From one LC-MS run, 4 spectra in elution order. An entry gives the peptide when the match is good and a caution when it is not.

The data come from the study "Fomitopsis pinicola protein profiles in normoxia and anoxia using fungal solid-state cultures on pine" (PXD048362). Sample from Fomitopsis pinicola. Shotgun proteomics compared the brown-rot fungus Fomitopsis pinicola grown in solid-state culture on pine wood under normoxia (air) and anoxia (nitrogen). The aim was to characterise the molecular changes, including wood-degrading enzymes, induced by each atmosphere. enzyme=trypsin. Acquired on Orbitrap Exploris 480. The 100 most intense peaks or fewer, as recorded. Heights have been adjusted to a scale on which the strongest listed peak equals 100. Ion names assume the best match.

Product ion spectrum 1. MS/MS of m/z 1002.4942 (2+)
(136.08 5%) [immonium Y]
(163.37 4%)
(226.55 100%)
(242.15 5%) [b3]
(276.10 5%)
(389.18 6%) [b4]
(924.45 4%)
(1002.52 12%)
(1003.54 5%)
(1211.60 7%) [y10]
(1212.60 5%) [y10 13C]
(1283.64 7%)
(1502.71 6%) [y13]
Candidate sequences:
1. IAGM(+15.99)LGYATWADYVTEVK [0.60]

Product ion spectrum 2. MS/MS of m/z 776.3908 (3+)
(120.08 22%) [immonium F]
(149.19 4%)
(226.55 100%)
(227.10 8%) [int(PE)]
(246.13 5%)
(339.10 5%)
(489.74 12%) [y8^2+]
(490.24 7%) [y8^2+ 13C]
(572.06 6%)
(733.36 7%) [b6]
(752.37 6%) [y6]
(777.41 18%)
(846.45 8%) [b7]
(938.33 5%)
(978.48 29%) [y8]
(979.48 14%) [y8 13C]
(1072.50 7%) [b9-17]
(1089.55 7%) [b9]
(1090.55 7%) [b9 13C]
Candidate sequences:
1. QEHPQIIQDFLPEIEEFSK [0.90]
Bond coverage: 5 of 18 | Order not fixed by the main ion series: Q1-I6, Q8-D9, F10-L11, P12-E13, I14-K19

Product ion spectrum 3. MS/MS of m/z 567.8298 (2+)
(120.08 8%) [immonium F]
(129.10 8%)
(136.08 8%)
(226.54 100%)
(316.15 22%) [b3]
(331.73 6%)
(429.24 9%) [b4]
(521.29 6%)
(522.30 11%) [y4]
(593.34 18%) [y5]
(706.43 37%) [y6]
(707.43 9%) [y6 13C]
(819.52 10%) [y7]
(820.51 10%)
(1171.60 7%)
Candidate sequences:
1. SDLLIASLFR [0.90]
Bond coverage: 4 of 9 | Order not fixed by the main ion series: S1-L3, S7-R10

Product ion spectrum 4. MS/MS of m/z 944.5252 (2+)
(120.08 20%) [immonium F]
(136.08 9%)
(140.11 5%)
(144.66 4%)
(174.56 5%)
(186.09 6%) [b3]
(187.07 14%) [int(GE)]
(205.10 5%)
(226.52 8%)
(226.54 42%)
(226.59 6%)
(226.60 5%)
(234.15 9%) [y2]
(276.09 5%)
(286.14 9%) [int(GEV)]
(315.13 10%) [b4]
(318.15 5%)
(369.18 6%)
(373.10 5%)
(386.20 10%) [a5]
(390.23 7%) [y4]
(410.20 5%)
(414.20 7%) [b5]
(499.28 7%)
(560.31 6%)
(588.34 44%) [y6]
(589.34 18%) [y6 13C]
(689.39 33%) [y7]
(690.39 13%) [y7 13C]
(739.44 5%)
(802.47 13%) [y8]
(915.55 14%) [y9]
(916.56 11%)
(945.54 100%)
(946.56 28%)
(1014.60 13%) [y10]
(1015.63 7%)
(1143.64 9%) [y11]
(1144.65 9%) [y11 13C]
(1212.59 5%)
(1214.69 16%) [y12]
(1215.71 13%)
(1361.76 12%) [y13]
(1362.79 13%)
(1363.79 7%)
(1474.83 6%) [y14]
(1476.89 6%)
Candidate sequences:
1. GAGEVLFAEVLITPTGVSK [0.99]
Bond coverage: 13 of 18 | Order not fixed by the main ion series: G1-G3, P14-T15, G16-V17, S18-K19